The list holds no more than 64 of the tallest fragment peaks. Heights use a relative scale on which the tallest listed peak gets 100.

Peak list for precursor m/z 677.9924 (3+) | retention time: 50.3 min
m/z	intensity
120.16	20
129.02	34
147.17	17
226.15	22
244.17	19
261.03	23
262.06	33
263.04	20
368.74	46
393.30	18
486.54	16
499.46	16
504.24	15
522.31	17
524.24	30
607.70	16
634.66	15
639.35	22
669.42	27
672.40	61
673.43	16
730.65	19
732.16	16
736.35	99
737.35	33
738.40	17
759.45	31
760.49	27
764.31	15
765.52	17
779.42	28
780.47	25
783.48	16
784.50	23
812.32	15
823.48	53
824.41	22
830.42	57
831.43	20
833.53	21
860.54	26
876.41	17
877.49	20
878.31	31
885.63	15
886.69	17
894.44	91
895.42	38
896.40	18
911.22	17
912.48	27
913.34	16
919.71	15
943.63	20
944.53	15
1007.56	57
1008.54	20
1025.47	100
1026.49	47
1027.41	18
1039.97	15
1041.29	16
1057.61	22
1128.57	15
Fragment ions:
- 147.17: y1 +K
- 524.24: y4 +MM[Oxidation]V
- 639.35: y5 +D
- 736.35: y6 +P
- 368.74: y6^2
- 823.48: y7 +S
- 894.44: y8 +A
- 1007.56: y9 +I
- 262.06: b3 +GGF
- 522.31: b5 +ME
- 669.42: b6 +F
- 784.50: b7 +D
- 912.48: b8 +K
- 1025.47: b9 +L
- 943.63: b17^2
- 129.02: y1-H2O
- 876.41: y8-H2O
- 244.17: b3-H2O
- 393.30: y3 or b4
- 672.40: parent-H2O^3
- 120.16: immonium F
- 737.35: y6 isotope
- 824.41: y7 isotope
- 895.42: y8 isotope
- 913.34: b8 isotope
- 1008.54: y9 isotope
- 1026.49: b9 isotope
Peptide: GGFMEFDKLIASPDMM[Oxidation]VK
ID confidence: 0.75
Could also be: GGFMEFDKLIASPDM[Oxidation]MVK [0.20]
Positional isomers that this scan does not fully resolve.
Observed mass: 2030.955 Da

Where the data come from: The origin of the sample is Arabidopsis thaliana. Conditions of this sample: treatment: CLE45 peptide; material: roots; dose: 20 nM; time: 3 h treatment; extract: anti-GFP immunoprecipitate, gel lane 15-250 kDa. Protease: trypsin. The instrument used was Orbitrap Fusion. MS2 resolution: low (0.5 m/z tolerance).